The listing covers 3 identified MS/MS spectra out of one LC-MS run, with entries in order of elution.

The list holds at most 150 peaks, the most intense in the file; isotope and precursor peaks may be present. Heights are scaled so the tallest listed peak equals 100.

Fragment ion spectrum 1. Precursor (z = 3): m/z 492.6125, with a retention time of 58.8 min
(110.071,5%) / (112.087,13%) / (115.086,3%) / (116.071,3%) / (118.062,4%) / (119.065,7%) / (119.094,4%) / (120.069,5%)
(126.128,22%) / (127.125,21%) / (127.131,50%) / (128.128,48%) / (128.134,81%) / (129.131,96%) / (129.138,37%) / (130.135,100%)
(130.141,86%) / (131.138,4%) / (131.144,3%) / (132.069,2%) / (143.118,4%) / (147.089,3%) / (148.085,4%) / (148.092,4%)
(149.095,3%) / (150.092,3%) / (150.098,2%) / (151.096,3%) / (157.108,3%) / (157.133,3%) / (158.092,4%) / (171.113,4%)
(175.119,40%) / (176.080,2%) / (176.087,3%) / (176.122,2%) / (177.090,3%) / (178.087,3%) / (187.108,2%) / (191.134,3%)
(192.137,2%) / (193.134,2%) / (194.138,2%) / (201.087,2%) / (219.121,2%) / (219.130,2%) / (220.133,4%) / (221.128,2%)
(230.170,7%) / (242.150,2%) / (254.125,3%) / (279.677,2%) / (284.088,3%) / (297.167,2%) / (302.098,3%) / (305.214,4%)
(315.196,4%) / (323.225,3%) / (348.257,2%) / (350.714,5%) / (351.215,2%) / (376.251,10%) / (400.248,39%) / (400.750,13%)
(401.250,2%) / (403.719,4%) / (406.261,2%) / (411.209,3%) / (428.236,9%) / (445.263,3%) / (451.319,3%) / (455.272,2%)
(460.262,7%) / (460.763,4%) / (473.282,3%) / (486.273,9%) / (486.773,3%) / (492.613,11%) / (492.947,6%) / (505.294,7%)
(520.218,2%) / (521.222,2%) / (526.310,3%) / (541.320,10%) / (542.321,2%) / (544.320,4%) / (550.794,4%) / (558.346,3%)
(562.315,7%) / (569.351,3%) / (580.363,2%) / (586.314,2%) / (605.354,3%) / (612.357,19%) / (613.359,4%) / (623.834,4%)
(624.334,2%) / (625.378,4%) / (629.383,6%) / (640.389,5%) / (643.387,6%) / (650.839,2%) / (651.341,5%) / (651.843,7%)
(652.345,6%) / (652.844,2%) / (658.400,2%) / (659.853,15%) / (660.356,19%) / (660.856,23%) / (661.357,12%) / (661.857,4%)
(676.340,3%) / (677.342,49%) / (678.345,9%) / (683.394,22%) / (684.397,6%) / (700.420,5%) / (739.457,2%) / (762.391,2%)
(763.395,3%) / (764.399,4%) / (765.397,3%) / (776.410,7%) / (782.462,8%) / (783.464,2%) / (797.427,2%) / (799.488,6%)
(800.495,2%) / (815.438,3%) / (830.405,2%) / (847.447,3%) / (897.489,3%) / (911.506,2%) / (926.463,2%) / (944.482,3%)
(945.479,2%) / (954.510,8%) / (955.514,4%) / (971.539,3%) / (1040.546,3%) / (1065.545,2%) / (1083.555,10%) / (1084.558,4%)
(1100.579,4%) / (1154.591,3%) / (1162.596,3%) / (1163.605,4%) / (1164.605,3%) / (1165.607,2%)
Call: [+304.2071]-AEGDVAALNRR
Reliability: almost certain, 99%
Mass error: -1.4 ppm
Fragment assignments:
m/z 175.119: y1+
m/z 445.263: y3+
m/z 558.346: y4+
m/z 279.677: y4++
m/z 629.383: y5+
m/z 315.196: y5++
m/z 700.420: y6+
m/z 350.714: y6++
m/z 799.488: y7+
m/z 400.248: y7++
m/z 971.539: y9+
m/z 486.273: y9++
m/z 1100.579: y10+
m/z 550.794: y10++
m/z 376.251: b1+
m/z 505.294: b2+
m/z 562.315: b3+
m/z 677.342: b4+
m/z 776.410: b5+
m/z 847.447: b6+
m/z 157.108: y1-H2O+
m/z 158.092: y1-NH3+
m/z 428.236: y3-NH3+
m/z 541.320: y4-NH3+
m/z 612.357: y5-NH3+
m/z 683.394: y6-NH3+
m/z 782.462: y7-NH3+
m/z 897.489: y8-NH3+
m/z 954.510: y9-NH3+
m/z 1083.555: y10-NH3+
m/z 348.257: a1+
m/z 492.613: precursor+++
m/z 143.118: int. VA-CO
m/z 171.113: int. VA
m/z 242.150: int. VAA
m/z 284.088: int. EGD-H2O
m/z 302.098: int. EGD
m/z 455.272: int. ALNR
m/z 112.087: imm R-NH3
m/z 305.214: cleaved tag
m/z 126.128: reporter
m/z 127.125: reporter
m/z 127.131: reporter
m/z 128.128: reporter
m/z 128.134: reporter
m/z 129.131: reporter
m/z 129.138: reporter
m/z 130.135: reporter
m/z 130.141: reporter
m/z 131.138: reporter
m/z 131.144: reporter
m/z 176.122: y1+ M+1
m/z 351.215: y6++ M+1
m/z 400.750: y7++ M+1
m/z 401.250: y7++ M+2
m/z 486.773: y9++ M+1
m/z 492.947: precursor+++ M+1
m/z 542.321: y4-NH3+ M+1
m/z 613.359: y5-NH3+ M+1
m/z 678.345: b4+ M+1
m/z 684.397: y6-NH3+ M+1
m/z 783.464: y7-NH3+ M+1
m/z 800.495: y7+ M+1
m/z 955.514: y9-NH3+ M+1
m/z 1084.558: y10-NH3+ M+1

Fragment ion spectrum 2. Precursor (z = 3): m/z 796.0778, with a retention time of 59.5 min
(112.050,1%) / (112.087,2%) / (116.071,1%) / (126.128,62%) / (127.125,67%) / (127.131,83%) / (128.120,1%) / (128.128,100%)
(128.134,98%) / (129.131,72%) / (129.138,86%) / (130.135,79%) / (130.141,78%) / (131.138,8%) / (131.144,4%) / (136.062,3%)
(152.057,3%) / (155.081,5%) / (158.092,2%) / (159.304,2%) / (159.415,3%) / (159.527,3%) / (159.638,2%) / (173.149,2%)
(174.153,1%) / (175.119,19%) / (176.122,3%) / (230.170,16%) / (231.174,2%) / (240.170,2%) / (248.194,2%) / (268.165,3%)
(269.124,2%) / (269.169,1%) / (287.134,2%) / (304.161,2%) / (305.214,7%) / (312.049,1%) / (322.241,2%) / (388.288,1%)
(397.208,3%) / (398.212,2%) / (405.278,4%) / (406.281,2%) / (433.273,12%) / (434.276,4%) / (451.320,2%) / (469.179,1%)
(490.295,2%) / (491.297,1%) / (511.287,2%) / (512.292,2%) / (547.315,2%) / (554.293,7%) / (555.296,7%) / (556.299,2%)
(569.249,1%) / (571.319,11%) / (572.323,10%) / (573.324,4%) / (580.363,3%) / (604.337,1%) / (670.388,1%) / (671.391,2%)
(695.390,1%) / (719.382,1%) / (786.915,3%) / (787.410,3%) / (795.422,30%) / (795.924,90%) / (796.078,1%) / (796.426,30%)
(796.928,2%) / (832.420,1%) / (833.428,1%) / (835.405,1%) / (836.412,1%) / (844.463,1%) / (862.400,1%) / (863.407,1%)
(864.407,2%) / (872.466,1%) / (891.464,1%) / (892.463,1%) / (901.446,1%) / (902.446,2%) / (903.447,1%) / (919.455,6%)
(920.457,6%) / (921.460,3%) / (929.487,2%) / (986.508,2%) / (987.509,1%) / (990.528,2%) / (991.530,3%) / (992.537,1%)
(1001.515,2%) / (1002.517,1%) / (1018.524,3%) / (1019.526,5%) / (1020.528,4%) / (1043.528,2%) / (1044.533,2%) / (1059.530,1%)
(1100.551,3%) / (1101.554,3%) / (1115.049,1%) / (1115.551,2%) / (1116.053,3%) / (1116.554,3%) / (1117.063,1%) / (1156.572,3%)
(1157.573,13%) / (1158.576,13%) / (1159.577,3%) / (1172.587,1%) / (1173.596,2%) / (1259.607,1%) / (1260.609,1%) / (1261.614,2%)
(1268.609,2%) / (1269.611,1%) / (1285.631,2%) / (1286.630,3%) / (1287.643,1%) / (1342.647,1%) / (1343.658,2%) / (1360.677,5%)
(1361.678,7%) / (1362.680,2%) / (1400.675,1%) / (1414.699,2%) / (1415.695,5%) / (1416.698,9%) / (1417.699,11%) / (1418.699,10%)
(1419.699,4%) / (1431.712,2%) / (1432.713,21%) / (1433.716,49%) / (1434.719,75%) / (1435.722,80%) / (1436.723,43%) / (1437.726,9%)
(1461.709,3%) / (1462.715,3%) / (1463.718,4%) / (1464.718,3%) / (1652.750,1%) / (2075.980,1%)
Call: [+304.2071]-GSEK[+304.2071]SDDNSYDEK[+304.2071]
Reliability: highly likely, 90%
Mass error: -0.1 ppm
Fragment assignments:
m/z 451.320: y1+
m/z 580.363: y2+
m/z 695.390: y3+
m/z 1059.530: y6+
m/z 796.078: precursor+++
m/z 305.214: cleaved tag
m/z 126.128: reporter
m/z 127.125: reporter
m/z 127.131: reporter
m/z 128.128: reporter
m/z 128.134: reporter
m/z 129.131: reporter
m/z 129.138: reporter
m/z 130.135: reporter
m/z 130.141: reporter
m/z 131.138: reporter
m/z 131.144: reporter
Probable second peptide in the scan: [+304.2071]-QGGGGGGGSVPGIER (2+, m/z 794.92): y1+ 175.119, y2+ 304.161, b2+ 490.295, b3+ 547.315, y5+ 571.319, b4+ 604.337, y6+ 670.388, b8+ 832.420, b9+ 919.455, b10+ 1018.524, y14+ 1156.572

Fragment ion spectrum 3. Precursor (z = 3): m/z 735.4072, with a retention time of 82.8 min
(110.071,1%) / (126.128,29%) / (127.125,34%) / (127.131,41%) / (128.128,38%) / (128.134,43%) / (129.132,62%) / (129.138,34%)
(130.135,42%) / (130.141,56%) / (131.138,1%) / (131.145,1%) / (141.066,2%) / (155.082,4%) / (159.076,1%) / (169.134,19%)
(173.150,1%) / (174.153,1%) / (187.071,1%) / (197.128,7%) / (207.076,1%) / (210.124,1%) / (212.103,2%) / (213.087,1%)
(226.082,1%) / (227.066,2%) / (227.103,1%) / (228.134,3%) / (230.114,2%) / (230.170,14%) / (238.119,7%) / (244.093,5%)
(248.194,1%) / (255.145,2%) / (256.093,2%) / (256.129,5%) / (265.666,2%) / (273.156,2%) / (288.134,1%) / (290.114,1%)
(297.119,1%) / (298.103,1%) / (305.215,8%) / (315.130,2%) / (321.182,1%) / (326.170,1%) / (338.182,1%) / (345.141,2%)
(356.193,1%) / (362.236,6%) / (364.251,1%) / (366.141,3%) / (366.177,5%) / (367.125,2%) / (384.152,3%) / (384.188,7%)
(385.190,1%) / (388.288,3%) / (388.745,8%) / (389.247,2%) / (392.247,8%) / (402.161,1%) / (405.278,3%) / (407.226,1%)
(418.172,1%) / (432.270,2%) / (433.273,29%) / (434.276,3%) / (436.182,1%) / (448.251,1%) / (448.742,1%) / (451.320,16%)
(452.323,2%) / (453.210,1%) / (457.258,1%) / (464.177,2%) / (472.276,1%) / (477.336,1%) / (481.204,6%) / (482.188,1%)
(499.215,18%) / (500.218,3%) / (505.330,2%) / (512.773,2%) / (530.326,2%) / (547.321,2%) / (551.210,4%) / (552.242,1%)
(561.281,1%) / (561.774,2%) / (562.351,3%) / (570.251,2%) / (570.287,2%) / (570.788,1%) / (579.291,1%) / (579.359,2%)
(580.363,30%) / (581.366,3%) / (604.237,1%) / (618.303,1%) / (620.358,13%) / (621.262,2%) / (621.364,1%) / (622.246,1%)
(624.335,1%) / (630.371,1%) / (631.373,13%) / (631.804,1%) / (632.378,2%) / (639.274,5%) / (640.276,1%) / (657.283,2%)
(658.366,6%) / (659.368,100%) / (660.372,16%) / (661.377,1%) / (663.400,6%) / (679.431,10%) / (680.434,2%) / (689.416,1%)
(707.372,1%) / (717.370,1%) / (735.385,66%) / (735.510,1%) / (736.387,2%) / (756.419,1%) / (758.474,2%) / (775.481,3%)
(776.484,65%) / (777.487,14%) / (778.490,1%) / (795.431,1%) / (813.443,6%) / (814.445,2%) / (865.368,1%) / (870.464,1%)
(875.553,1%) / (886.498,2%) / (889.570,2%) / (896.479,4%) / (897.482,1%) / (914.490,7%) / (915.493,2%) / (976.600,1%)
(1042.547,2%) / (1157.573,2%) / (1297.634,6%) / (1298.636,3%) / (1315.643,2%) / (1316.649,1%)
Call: [+304.2071]-GAPEPGTQDASIPVEK[+304.2071]
Reliability: almost certain, 99%
Mass error: +0.7 ppm
Fragment assignments:
m/z 451.320: y1+
m/z 580.363: y2+
m/z 679.431: y3+
m/z 776.484: y4+
m/z 388.745: y4++
m/z 889.570: y5+
m/z 976.600: y6+
m/z 362.236: b1+
m/z 433.273: b2+
m/z 530.326: b3+
m/z 659.368: b4+
m/z 756.419: b5+
m/z 813.443: b6+
m/z 914.490: b7+
m/z 1042.547: b8+
m/z 1157.573: b9+
m/z 1315.643: b11+
m/z 562.351: y2-H2O+
m/z 758.474: y4-H2O+
m/z 795.431: b6-H2O+
m/z 896.479: b7-H2O+
m/z 1297.634: b11-H2O+
m/z 405.278: a2+
m/z 631.373: a4+
m/z 886.498: a7+
m/z 141.066: int. GT-H2O
m/z 155.082: int. PG
m/z 159.076: int. GT
m/z 169.134: int. PV-CO
m/z 187.071: int. DA
m/z 197.128: int. PV
m/z 212.103: int. TQ-H2O
m/z 227.103: int. PE
m/z 230.114: int. TQ
m/z 238.119: int. PGT-H2O
m/z 244.093: int. QD
m/z 256.129: int. PGT
m/z 315.130: int. QDA
m/z 326.170: int. PVE
m/z 345.141: int. TQD
m/z 384.188: int. PGTQ
m/z 402.161: int. GTQD
m/z 499.215: int. PGTQD
m/z 570.251: int. PGTQDA
m/z 305.215: cleaved tag
m/z 126.128: reporter
m/z 127.125: reporter
m/z 127.131: reporter
m/z 128.128: reporter
m/z 128.134: reporter
m/z 129.132: reporter
m/z 129.138: reporter
m/z 130.135: reporter
m/z 130.141: reporter
m/z 131.138: reporter
m/z 131.145: reporter
m/z 385.190: int. PGTQ M+1
m/z 389.247: y4++ M+1
m/z 434.276: b2+ M+1
m/z 452.323: y1+ M+1
m/z 500.218: int. PGTQD M+1
m/z 581.366: y2+ M+1
m/z 632.378: a4+ M+1
m/z 660.372: b4+ M+1
m/z 661.377: b4+ M+2
m/z 680.434: y3+ M+1
m/z 777.487: y4+ M+1
m/z 778.490: y4+ M+2
m/z 814.445: b6+ M+1
m/z 897.482: b7-H2O+ M+1
m/z 915.493: b7+ M+1
m/z 1298.636: b11-H2O+ M+1
m/z 1316.649: b11+ M+1

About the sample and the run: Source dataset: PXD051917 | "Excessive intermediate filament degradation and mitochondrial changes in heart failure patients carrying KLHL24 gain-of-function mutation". The specimen is from Homo sapiens. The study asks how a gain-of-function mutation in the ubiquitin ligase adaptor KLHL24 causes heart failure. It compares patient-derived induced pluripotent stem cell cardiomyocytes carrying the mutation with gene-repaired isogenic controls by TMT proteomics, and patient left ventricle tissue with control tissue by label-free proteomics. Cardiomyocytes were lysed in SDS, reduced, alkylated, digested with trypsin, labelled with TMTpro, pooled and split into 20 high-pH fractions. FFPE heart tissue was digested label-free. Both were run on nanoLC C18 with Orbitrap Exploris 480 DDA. Protease for the digest: trypsin. These are HCD spectra acquired on Orbitrap Exploris 480.